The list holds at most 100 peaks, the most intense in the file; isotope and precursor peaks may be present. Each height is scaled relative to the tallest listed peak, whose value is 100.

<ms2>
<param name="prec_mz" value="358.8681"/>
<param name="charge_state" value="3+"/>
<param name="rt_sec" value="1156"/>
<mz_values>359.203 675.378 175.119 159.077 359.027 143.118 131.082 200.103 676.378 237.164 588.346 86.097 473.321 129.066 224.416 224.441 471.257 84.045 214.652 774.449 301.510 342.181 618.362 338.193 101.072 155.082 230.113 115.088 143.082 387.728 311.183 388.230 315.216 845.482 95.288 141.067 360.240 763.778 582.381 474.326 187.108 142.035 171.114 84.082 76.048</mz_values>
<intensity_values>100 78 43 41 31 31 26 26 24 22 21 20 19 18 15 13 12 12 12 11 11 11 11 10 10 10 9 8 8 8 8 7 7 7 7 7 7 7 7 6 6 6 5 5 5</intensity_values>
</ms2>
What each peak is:
y5 675.378
y1 175.119
b2 159.077
internal AV-CO 143.118
a2 131.082
internal GAA 200.103
y5 isotope 676.378
y3++ 237.164
y4 588.346
L/I immonium 86.097
y3 473.321
internal GA 129.066
y6 774.449
y5++ 338.193
internal GA-CO 101.072
b3 230.113
internal AA-CO 115.088
internal AA 143.082
y6++ 387.728
y6++ isotope 388.230
y7 845.482
b2-H2O 141.067
y3 isotope 474.326
internal VS 187.108
internal AV 171.114
Likeliest peptide: TGAAVSDIK(+57.02)R
Confidence: 0.75
Other possibilities: something else (confidence 0.25)
Observed mass: 1073.582 Da

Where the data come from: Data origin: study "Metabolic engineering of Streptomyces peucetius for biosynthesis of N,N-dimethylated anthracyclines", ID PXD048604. Sampled organism(s): Streptomyces peucetius subsp. caesius. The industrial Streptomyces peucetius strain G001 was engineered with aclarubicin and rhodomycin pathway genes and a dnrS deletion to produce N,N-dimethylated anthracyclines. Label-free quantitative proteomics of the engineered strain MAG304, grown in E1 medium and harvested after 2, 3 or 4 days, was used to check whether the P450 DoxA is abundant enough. The proteins were cleaved with trypsin. The instrument was Q Exactive HF, and the fragmentation method was HCD.